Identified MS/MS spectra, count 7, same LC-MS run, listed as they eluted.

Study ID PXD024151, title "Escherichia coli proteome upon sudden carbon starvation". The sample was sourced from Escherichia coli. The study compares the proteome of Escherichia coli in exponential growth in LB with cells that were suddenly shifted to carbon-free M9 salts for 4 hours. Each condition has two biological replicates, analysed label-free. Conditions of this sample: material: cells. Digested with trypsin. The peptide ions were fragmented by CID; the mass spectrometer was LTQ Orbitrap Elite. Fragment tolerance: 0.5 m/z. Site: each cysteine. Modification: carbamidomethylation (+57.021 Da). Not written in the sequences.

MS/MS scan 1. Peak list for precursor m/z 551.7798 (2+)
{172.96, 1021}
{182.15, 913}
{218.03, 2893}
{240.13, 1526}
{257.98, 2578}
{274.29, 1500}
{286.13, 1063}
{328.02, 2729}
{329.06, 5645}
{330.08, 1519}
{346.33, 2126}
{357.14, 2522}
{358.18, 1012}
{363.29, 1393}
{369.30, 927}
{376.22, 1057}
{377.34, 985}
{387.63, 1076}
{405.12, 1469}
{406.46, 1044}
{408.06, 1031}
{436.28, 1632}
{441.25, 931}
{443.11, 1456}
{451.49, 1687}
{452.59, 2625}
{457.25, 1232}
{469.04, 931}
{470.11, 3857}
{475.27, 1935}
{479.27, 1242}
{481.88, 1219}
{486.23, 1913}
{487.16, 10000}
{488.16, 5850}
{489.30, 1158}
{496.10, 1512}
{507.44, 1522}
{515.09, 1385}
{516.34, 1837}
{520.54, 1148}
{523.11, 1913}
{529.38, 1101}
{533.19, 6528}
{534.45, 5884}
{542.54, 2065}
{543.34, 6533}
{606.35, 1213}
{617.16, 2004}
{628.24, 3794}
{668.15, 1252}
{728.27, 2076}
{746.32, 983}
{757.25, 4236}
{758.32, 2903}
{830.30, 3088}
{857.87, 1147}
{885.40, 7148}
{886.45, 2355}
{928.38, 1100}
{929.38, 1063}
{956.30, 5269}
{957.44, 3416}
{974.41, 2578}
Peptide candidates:
* AEREAAEQAK (confidence 0.99)
Monoisotopic mass: 1101.5415 Da
Taxon: Escherichia coli
What each peak is:
{172.96, 1021} = a2
{182.15, 913} = ?
{218.03, 2893} = y2
{240.13, 1526} = ?
{257.98, 2578} = ?
{274.29, 1500} = ?
{286.13, 1063} = ?
{328.02, 2729} = ?
{329.06, 5645} = a3
{330.08, 1519} = ?
{346.33, 2126} = y3
{357.14, 2522} = b3
{358.18, 1012} = ?
{363.29, 1393} = ?
{369.30, 927} = ?
{376.22, 1057} = ?
{377.34, 985} = ?
{387.63, 1076} = ?
{405.12, 1469} = ?
{406.46, 1044} = ?
{408.06, 1031} = ?
{436.28, 1632} = ?
{441.25, 931} = ?
{443.11, 1456} = ?
{451.49, 1687} = ?
{452.59, 2625} = ?
{457.25, 1232} = ?
{469.04, 931} = b4-NH3
{470.11, 3857} = ?
{475.27, 1935} = y4
{479.27, 1242} = ?
{481.88, 1219} = ?
{486.23, 1913} = b4
{487.16, 10000} = ?
{488.16, 5850} = ?
{489.30, 1158} = ?
{496.10, 1512} = ?
{507.44, 1522} = ?
{515.09, 1385} = ?
{516.34, 1837} = y9^2
{520.54, 1148} = ?
{523.11, 1913} = ?
{529.38, 1101} = ?
{533.19, 6528} = ?
{534.45, 5884} = ?
{542.54, 2065} = ?
{543.34, 6533} = ?
{606.35, 1213} = ?
{617.16, 2004} = y6
{628.24, 3794} = b6
{668.15, 1252} = ?
{728.27, 2076} = y7-H2O
{746.32, 983} = y7
{757.25, 4236} = b7
{758.32, 2903} = ?
{830.30, 3088} = ?
{857.87, 1147} = ?
{885.40, 7148} = b8
{886.45, 2355} = b8 isotope
{928.38, 1100} = ?
{929.38, 1063} = ?
{956.30, 5269} = b9
{957.44, 3416} = b9 isotope
{974.41, 2578} = ?

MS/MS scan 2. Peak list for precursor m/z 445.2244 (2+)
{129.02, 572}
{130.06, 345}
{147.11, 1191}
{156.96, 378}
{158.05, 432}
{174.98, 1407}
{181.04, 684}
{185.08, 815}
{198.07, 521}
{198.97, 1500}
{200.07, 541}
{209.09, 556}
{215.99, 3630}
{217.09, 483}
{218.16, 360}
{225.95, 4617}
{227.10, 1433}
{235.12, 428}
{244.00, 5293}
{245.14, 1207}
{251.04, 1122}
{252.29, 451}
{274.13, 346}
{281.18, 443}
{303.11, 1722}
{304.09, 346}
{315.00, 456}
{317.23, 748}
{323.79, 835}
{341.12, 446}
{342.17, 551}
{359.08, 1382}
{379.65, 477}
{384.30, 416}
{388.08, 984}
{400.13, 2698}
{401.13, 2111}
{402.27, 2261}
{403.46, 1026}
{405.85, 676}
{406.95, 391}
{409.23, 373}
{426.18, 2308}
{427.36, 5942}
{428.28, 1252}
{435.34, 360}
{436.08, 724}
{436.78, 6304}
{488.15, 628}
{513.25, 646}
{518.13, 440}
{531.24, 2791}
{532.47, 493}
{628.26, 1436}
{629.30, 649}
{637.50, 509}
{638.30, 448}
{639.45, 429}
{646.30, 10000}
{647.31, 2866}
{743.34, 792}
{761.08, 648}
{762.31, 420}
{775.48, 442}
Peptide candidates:
* NEDEVRK (confidence 0.99)
Monoisotopic mass: 888.4301 Da
Taxon: Escherichia coli
What each peak is:
{129.02, 572} = y1-H2O
{130.06, 345} = ?
{147.11, 1191} = y1
{156.96, 378} = ?
{158.05, 432} = ?
{174.98, 1407} = ?
{181.04, 684} = ?
{185.08, 815} = ?
{198.07, 521} = ?
{198.97, 1500} = ?
{200.07, 541} = ?
{209.09, 556} = ?
{215.99, 3630} = a2
{217.09, 483} = ?
{218.16, 360} = ?
{225.95, 4617} = b2-H2O
{227.10, 1433} = ?
{235.12, 428} = ?
{244.00, 5293} = b2
{245.14, 1207} = ?
{251.04, 1122} = ?
{252.29, 451} = ?
{274.13, 346} = ?
{281.18, 443} = ?
{303.11, 1722} = y2
{304.09, 346} = ?
{315.00, 456} = ?
{317.23, 748} = ?
{323.79, 835} = y5^2
{341.12, 446} = b3-H2O
{342.17, 551} = b3-NH3
{359.08, 1382} = b3
{379.65, 477} = ?
{384.30, 416} = y3-H2O
{388.08, 984} = y6^2
{400.13, 2698} = ?
{401.13, 2111} = ?
{402.27, 2261} = y3
{403.46, 1026} = ?
{405.85, 676} = ?
{406.95, 391} = ?
{409.23, 373} = ?
{426.18, 2308} = ?
{427.36, 5942} = ?
{428.28, 1252} = ?
{435.34, 360} = ?
{436.08, 724} = ?
{436.78, 6304} = ?
{488.15, 628} = b4
{513.25, 646} = y4-H2O
{518.13, 440} = ?
{531.24, 2791} = y4
{532.47, 493} = ?
{628.26, 1436} = y5-H2O
{629.30, 649} = ?
{637.50, 509} = ?
{638.30, 448} = ?
{639.45, 429} = ?
{646.30, 10000} = y5
{647.31, 2866} = y5 isotope
{743.34, 792} = b6
{761.08, 648} = ?
{762.31, 420} = ?
{775.48, 442} = ?

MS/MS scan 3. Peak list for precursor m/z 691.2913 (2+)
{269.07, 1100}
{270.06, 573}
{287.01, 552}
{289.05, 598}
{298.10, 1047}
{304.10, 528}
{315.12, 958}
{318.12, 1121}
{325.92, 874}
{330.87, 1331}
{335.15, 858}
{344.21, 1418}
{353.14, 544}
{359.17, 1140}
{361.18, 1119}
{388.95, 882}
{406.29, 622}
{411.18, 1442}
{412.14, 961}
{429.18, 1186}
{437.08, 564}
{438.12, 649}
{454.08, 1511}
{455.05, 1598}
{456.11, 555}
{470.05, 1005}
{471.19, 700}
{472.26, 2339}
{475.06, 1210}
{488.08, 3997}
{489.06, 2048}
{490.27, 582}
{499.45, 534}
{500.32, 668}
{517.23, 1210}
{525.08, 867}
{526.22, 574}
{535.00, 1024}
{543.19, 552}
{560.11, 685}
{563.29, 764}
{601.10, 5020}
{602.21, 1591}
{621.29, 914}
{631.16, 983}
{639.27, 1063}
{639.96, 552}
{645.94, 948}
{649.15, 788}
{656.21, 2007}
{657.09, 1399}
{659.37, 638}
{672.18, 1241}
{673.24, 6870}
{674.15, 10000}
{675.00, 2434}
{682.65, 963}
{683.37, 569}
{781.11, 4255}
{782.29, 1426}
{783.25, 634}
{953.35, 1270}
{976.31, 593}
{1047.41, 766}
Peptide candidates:
* SANRGDCSQACR (confidence 0.90)
Monoisotopic mass: 1380.5623 Da
Taxon: Escherichia coli
What each peak is:
{269.07, 1100} = ?
{270.06, 573} = ?
{287.01, 552} = ?
{289.05, 598} = ?
{298.10, 1047} = ?
{304.10, 528} = ?
{315.12, 958} = ?
{318.12, 1121} = y2-NH3
{325.92, 874} = ?
{330.87, 1331} = ?
{335.15, 858} = y2
{344.21, 1418} = ?
{353.14, 544} = ?
{359.17, 1140} = ?
{361.18, 1119} = ?
{388.95, 882} = ?
{406.29, 622} = y3
{411.18, 1442} = b4-H2O
{412.14, 961} = ?
{429.18, 1186} = b4
{437.08, 564} = ?
{438.12, 649} = ?
{454.08, 1511} = ?
{455.05, 1598} = ?
{456.11, 555} = ?
{470.05, 1005} = ?
{471.19, 700} = ?
{472.26, 2339} = ?
{475.06, 1210} = ?
{488.08, 3997} = ?
{489.06, 2048} = ?
{490.27, 582} = ?
{499.45, 534} = ?
{500.32, 668} = ?
{517.23, 1210} = y4-NH3
{525.08, 867} = ?
{526.22, 574} = ?
{535.00, 1024} = ?
{543.19, 552} = ?
{560.11, 685} = ?
{563.29, 764} = ?
{601.10, 5020} = b6
{602.21, 1591} = b6 isotope
{621.29, 914} = y5
{631.16, 983} = ?
{639.27, 1063} = ?
{639.96, 552} = ?
{645.94, 948} = ?
{649.15, 788} = ?
{656.21, 2007} = ?
{657.09, 1399} = ?
{659.37, 638} = ?
{672.18, 1241} = ?
{673.24, 6870} = ?
{674.15, 10000} = ?
{675.00, 2434} = ?
{682.65, 963} = ?
{683.37, 569} = ?
{781.11, 4255} = y6
{782.29, 1426} = y6 isotope
{783.25, 634} = ?
{953.35, 1270} = y8
{976.31, 593} = b9
{1047.41, 766} = b10

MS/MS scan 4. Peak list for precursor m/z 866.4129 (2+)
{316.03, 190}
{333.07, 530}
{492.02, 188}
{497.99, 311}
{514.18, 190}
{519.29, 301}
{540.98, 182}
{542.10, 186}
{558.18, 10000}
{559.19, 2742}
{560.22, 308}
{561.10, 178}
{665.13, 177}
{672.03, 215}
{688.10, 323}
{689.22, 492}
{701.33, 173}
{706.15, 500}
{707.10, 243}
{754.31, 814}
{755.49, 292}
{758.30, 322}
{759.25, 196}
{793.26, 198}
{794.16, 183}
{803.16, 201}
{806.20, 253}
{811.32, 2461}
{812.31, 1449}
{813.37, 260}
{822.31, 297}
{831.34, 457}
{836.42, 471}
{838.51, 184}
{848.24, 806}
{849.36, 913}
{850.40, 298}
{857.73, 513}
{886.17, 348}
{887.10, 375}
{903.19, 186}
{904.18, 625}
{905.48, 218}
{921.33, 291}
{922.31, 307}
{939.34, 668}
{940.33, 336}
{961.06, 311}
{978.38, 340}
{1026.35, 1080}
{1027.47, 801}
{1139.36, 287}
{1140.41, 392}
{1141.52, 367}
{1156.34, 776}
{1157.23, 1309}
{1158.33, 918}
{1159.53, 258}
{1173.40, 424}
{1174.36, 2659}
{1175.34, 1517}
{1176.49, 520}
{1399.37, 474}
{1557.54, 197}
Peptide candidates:
* SQDNNFSQGPVPQSAR (confidence 0.99)
Monoisotopic mass: 1730.7972 Da
Taxon: Escherichia coli
What each peak is:
{316.03, 190} = y3-NH3
{333.07, 530} = y3
{492.02, 188} = ?
{497.99, 311} = ?
{514.18, 190} = ?
{519.29, 301} = ?
{540.98, 182} = ?
{542.10, 186} = b5-NH3
{558.18, 10000} = y5
{559.19, 2742} = ?
{560.22, 308} = ?
{561.10, 178} = ?
{665.13, 177} = ?
{672.03, 215} = ?
{688.10, 323} = b6-H2O
{689.22, 492} = b6-NH3
{701.33, 173} = ?
{706.15, 500} = b6
{707.10, 243} = b6 isotope
{754.31, 814} = y7
{755.49, 292} = y7 isotope
{758.30, 322} = ?
{759.25, 196} = ?
{793.26, 198} = ?
{794.16, 183} = ?
{803.16, 201} = ?
{806.20, 253} = ?
{811.32, 2461} = y8
{812.31, 1449} = y8 isotope
{813.37, 260} = ?
{822.31, 297} = ?
{831.34, 457} = ?
{836.42, 471} = ?
{838.51, 184} = ?
{848.24, 806} = ?
{849.36, 913} = ?
{850.40, 298} = ?
{857.73, 513} = ?
{886.17, 348} = ?
{887.10, 375} = ?
{903.19, 186} = b8-H2O
{904.18, 625} = b8-NH3
{905.48, 218} = ?
{921.33, 291} = ?
{922.31, 307} = y9-NH3
{939.34, 668} = y9
{940.33, 336} = y9 isotope
{961.06, 311} = ?
{978.38, 340} = b9
{1026.35, 1080} = y10
{1027.47, 801} = y10 isotope
{1139.36, 287} = ?
{1140.41, 392} = ?
{1141.52, 367} = ?
{1156.34, 776} = b11-H2O
{1157.23, 1309} = b11-NH3
{1158.33, 918} = b11-NH3 isotope
{1159.53, 258} = ?
{1173.40, 424} = y11
{1174.36, 2659} = b11
{1175.34, 1517} = b11 isotope
{1176.49, 520} = ?
{1399.37, 474} = b13
{1557.54, 197} = b15

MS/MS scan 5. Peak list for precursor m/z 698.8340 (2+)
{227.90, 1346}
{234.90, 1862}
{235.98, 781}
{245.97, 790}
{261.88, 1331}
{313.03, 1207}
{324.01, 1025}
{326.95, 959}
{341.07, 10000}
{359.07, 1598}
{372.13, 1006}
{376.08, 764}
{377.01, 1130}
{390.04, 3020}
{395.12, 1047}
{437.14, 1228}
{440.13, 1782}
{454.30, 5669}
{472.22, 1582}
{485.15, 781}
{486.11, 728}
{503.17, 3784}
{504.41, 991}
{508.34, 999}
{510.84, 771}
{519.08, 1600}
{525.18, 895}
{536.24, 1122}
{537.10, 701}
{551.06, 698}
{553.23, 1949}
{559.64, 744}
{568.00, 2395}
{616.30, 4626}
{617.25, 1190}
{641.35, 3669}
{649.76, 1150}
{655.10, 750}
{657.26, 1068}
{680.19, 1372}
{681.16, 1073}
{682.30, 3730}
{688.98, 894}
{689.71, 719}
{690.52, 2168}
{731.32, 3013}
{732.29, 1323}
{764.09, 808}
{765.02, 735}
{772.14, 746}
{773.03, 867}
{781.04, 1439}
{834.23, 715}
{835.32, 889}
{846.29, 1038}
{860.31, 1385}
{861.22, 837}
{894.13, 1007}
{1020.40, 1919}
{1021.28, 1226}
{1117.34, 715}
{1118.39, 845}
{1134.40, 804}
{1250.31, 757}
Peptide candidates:
* DFNCEDIISRK (confidence 0.99)
Monoisotopic mass: 1395.6453 Da
Taxon: Escherichia coli
What each peak is:
{227.90, 1346} = ?
{234.90, 1862} = a2
{235.98, 781} = ?
{245.97, 790} = b2-NH3
{261.88, 1331} = ?
{313.03, 1207} = ?
{324.01, 1025} = ?
{326.95, 959} = ?
{341.07, 10000} = ?
{359.07, 1598} = b3-H2O
{372.13, 1006} = y3-H2O
{376.08, 764} = ?
{377.01, 1130} = b3
{390.04, 3020} = y3
{395.12, 1047} = ?
{437.14, 1228} = ?
{440.13, 1782} = ?
{454.30, 5669} = ?
{472.22, 1582} = ?
{485.15, 781} = y4-H2O
{486.11, 728} = ?
{503.17, 3784} = y4
{504.41, 991} = ?
{508.34, 999} = ?
{510.84, 771} = y8^2
{519.08, 1600} = b4-H2O
{525.18, 895} = ?
{536.24, 1122} = ?
{537.10, 701} = ?
{551.06, 698} = ?
{553.23, 1949} = ?
{559.64, 744} = ?
{568.00, 2395} = ?
{616.30, 4626} = y5
{617.25, 1190} = y5 isotope
{641.35, 3669} = y10^2
{649.76, 1150} = ?
{655.10, 750} = ?
{657.26, 1068} = ?
{680.19, 1372} = ?
{681.16, 1073} = ?
{682.30, 3730} = ?
{688.98, 894} = ?
{689.71, 719} = parent-H2O^2
{690.52, 2168} = ?
{731.32, 3013} = y6
{732.29, 1323} = y6 isotope
{764.09, 808} = b6-NH3
{765.02, 735} = ?
{772.14, 746} = ?
{773.03, 867} = ?
{781.04, 1439} = b6
{834.23, 715} = ?
{835.32, 889} = ?
{846.29, 1038} = ?
{860.31, 1385} = y7
{861.22, 837} = y7 isotope
{894.13, 1007} = b7
{1020.40, 1919} = y8
{1021.28, 1226} = y8 isotope
{1117.34, 715} = y9-NH3
{1118.39, 845} = ?
{1134.40, 804} = y9
{1250.31, 757} = b10

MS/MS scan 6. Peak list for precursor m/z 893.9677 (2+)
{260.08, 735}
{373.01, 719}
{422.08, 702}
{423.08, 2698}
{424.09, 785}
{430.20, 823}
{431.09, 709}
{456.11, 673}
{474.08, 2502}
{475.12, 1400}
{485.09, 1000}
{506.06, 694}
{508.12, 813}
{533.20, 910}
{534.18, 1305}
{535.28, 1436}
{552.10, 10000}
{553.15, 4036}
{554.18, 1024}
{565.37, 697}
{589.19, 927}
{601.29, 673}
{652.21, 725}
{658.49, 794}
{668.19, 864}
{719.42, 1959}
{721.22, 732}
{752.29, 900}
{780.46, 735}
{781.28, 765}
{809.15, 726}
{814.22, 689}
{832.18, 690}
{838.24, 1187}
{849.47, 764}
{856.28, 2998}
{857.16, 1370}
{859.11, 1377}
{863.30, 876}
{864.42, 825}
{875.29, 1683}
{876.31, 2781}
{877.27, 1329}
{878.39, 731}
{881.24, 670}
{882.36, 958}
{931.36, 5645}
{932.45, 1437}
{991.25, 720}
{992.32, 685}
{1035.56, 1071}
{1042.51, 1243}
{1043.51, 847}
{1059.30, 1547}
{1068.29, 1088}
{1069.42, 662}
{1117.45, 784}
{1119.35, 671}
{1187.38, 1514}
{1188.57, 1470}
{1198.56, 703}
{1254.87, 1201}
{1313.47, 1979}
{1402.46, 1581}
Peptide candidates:
* ANADLDKQPDSVSSVLK (confidence 0.90)
Monoisotopic mass: 1785.9109 Da
Taxon: Escherichia coli
What each peak is:
{260.08, 735} = y2
{373.01, 719} = ?
{422.08, 702} = ?
{423.08, 2698} = ?
{424.09, 785} = ?
{430.20, 823} = ?
{431.09, 709} = ?
{456.11, 673} = ?
{474.08, 2502} = ?
{475.12, 1400} = ?
{485.09, 1000} = b5
{506.06, 694} = ?
{508.12, 813} = ?
{533.20, 910} = y5
{534.18, 1305} = ?
{535.28, 1436} = ?
{552.10, 10000} = ?
{553.15, 4036} = ?
{554.18, 1024} = ?
{565.37, 697} = ?
{589.19, 927} = ?
{601.29, 673} = ?
{652.21, 725} = ?
{658.49, 794} = ?
{668.19, 864} = ?
{719.42, 1959} = y7
{721.22, 732} = ?
{752.29, 900} = ?
{780.46, 735} = ?
{781.28, 765} = ?
{809.15, 726} = ?
{814.22, 689} = ?
{832.18, 690} = ?
{838.24, 1187} = b8-H2O
{849.47, 764} = y16-H2O^2
{856.28, 2998} = b8
{857.16, 1370} = b8 isotope
{859.11, 1377} = ?
{863.30, 876} = ?
{864.42, 825} = ?
{875.29, 1683} = ?
{876.31, 2781} = ?
{877.27, 1329} = ?
{878.39, 731} = ?
{881.24, 670} = ?
{882.36, 958} = ?
{931.36, 5645} = y9
{932.45, 1437} = y9 isotope
{991.25, 720} = ?
{992.32, 685} = ?
{1035.56, 1071} = ?
{1042.51, 1243} = ?
{1043.51, 847} = ?
{1059.30, 1547} = y10
{1068.29, 1088} = b10
{1069.42, 662} = b10 isotope
{1117.45, 784} = ?
{1119.35, 671} = ?
{1187.38, 1514} = y11
{1188.57, 1470} = ?
{1198.56, 703} = ?
{1254.87, 1201} = ?
{1313.47, 1979} = a13
{1402.46, 1581} = ?

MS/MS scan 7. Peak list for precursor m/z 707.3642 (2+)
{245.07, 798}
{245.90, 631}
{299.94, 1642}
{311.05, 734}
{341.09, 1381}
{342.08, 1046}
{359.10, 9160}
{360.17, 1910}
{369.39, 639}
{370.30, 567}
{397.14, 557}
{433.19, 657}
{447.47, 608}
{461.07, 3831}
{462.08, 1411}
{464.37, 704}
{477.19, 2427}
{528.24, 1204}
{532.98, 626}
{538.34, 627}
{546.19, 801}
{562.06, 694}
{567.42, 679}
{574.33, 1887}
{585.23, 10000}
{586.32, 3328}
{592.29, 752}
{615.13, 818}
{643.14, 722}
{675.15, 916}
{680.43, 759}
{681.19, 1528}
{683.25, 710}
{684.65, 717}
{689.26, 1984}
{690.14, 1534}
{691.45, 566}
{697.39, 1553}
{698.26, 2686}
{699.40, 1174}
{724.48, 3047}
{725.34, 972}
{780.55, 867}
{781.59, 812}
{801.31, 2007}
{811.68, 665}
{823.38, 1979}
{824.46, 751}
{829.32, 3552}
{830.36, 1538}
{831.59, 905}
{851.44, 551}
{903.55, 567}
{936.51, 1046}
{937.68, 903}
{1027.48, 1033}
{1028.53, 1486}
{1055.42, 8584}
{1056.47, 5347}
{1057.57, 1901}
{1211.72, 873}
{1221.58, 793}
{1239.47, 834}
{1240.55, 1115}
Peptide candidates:
* [Gln->pyro-Glu]-QYGELVRPEPSR (confidence 0.90)
Monoisotopic mass: 1412.7048 Da
Taxon: Escherichia coli
What each peak is:
{245.07, 798} = y2-NH3
{245.90, 631} = ?
{299.94, 1642} = ?
{311.05, 734} = ?
{341.09, 1381} = y3-H2O
{342.08, 1046} = ?
{359.10, 9160} = y3
{360.17, 1910} = y3 isotope
{369.39, 639} = ?
{370.30, 567} = ?
{397.14, 557} = ?
{433.19, 657} = a4
{447.47, 608} = ?
{461.07, 3831} = b4
{462.08, 1411} = b4 isotope
{464.37, 704} = ?
{477.19, 2427} = y8^2
{528.24, 1204} = b9^2
{532.98, 626} = ?
{538.34, 627} = ?
{546.19, 801} = a5
{562.06, 694} = ?
{567.42, 679} = ?
{574.33, 1887} = ?
{585.23, 10000} = y5
{586.32, 3328} = y5 isotope
{592.29, 752} = ?
{615.13, 818} = ?
{643.14, 722} = ?
{675.15, 916} = ?
{680.43, 759} = ?
{681.19, 1528} = ?
{683.25, 710} = ?
{684.65, 717} = ?
{689.26, 1984} = ?
{690.14, 1534} = ?
{691.45, 566} = ?
{697.39, 1553} = ?
{698.26, 2686} = parent-H2O^2
{699.40, 1174} = ?
{724.48, 3047} = ?
{725.34, 972} = ?
{780.55, 867} = ?
{781.59, 812} = ?
{801.31, 2007} = a7
{811.68, 665} = ?
{823.38, 1979} = y7-NH3
{824.46, 751} = y7-NH3 isotope
{829.32, 3552} = b7
{830.36, 1538} = b7 isotope
{831.59, 905} = ?
{851.44, 551} = ?
{903.55, 567} = ?
{936.51, 1046} = y8-NH3
{937.68, 903} = ?
{1027.48, 1033} = a9
{1028.53, 1486} = ?
{1055.42, 8584} = b9
{1056.47, 5347} = b9 isotope
{1057.57, 1901} = ?
{1211.72, 873} = ?
{1221.58, 793} = b11-H2O
{1239.47, 834} = b11
{1240.55, 1115} = ?